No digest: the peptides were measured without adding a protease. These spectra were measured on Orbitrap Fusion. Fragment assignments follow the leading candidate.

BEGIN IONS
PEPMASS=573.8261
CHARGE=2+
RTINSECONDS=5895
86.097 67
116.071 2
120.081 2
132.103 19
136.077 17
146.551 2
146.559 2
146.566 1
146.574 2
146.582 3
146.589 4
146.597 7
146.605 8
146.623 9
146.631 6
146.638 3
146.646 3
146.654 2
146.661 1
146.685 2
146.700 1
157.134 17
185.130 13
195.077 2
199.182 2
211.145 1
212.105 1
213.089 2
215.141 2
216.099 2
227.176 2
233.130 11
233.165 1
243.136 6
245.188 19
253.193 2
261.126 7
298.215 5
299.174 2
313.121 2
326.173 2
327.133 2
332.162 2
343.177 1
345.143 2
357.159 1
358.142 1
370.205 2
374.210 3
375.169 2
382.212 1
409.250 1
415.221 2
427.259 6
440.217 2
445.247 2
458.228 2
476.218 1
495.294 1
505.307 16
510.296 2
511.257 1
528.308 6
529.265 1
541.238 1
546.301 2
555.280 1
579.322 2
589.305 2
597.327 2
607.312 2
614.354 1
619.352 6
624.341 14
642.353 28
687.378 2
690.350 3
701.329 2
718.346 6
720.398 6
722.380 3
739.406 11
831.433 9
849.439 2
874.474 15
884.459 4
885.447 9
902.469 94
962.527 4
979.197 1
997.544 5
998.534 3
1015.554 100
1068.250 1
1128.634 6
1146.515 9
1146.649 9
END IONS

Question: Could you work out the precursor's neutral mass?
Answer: Computed: 1145.638 Da. Method: (m/z − 1.00728) × 2.

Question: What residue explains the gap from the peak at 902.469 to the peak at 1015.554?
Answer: Delta = 113.085; match: leucine or isoleucine (L/I) (residue mass 113.084).

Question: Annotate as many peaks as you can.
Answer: y1+ at 132.103, y2+ at 245.188, y4+ at 505.307, y5+ at 619.352, y6+ at 720.398, y7+ at 849.439, y8+ at 962.527, b2+ at 185.130, b3+ at 298.215, b4+ at 427.259, b5+ at 528.308, b6+ at 642.353, b7+ at 739.406, b8+ at 902.469, b9+ at 1015.554, y2-H2O+ at 227.176, y7-H2O+ at 831.433, b4-H2O+ at 409.250, b5-H2O+ at 510.296, b6-H2O+ at 624.341, b7-NH3+ at 722.380, b8-H2O+ at 884.459, b8-NH3+ at 885.447, b9-H2O+ at 997.544, b9-NH3+ at 998.534, a2+ at 157.134, a6+ at 614.354, a8+ at 874.474, parent+ at 1146.649, NP internal at 212.105, LE-CO internal at 215.141, TN internal at 216.099, PY-CO internal at 233.130, LE internal at 243.136, PY internal at 261.126, ETN-H2O internal at 327.133, ETN internal at 345.143, PYL internal at 374.210, NPY internal at 375.169, LETN internal at 458.228, TNPY internal at 476.218, imm L/I at 86.097, imm Y at 136.077

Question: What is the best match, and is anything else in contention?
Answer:
1. ALLETNPYLL: 99%

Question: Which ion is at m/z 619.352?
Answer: m/z 619.352: y5+, the last 5 residues (NPYLL), charge 1+.

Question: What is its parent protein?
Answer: Putative lipid scramblase CLPTM1 (CLPTM1, O96005), residues 348 to 357.

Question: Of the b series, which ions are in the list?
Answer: b2, b3, b4, b5, b6, b7, b8 and b9.

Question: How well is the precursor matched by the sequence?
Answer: The expected m/z is 573.8239, making the error +3.9 ppm.